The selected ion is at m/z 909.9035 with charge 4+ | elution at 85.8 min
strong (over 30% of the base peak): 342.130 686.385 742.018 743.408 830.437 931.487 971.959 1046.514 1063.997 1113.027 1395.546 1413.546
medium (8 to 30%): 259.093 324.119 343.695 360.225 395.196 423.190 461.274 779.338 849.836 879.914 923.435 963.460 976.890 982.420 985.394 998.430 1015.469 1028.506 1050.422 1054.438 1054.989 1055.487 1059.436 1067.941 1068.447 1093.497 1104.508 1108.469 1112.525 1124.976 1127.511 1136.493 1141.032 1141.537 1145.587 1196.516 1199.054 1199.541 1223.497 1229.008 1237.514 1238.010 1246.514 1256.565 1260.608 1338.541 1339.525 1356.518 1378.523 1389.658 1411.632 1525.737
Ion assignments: no ion series assigned
First choice: unknown
Observed mass: 3635.585 Da

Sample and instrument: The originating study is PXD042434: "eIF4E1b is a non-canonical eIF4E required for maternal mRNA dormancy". The sample under study is from Danio rerio. The protease here was trypsin. Fragmentation = HCD.